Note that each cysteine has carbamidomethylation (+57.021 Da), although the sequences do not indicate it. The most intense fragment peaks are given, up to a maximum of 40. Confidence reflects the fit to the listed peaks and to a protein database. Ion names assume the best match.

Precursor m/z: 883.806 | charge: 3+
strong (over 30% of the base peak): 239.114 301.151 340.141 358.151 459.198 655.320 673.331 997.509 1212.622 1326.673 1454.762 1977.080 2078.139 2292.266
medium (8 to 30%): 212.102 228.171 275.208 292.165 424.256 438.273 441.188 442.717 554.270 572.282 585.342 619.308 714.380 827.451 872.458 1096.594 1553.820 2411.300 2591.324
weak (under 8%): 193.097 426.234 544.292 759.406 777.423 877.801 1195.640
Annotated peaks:
275.208 → y2
438.273 → y3
585.342 → y4
714.380 → y5
827.451 → y6
1212.622 → y10
1326.673 → y11
1454.762 → y12
1553.820 → y13
777.423 → y13++
1977.080 → y17
2078.139 → y18
2292.266 → y20
358.151 → b3
459.198 → b4
572.282 → b5
673.331 → b6
442.717 → b8++
997.509 → b9
1096.594 → b10
1195.640 → b11
2411.300 → y21-H2O
340.141 → b3-H2O
441.188 → b4-H2O
554.270 → b5-H2O
655.320 → b6-H2O
193.097 → a2
877.801 → parent-H2O+++
212.102 → int PN
228.171 → int VK
239.114 → int HT
292.165 → int YK
424.256 → int PNIV
426.234 → int ITPN
Putative peptide: GYHTITPNIVVKNGEQAIEFYKK, 99%
Mods: none; Formula: C122H189N31O35; Calculated mass: 2648.3962 Da; Intensity explained: 91%; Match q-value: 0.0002; From protein: Putative glyoxalase/bleomycin resistance protein/dioxygenase (NVIE_025150, A0A060HJQ9); Position in protein: 13-35; Neutral mass: 2648.396 Da

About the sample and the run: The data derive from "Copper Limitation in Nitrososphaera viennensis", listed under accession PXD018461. The sample was taken from Nitrososphaera viennensis EN76. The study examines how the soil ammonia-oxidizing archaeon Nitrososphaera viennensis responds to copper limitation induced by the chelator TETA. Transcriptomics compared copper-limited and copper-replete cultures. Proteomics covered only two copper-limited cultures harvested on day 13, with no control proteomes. The digesting enzyme was trypsin. Measured on Q Exactive Plus. Fragment peaks have been charge-reduced to 1+ wherever their charge could be determined.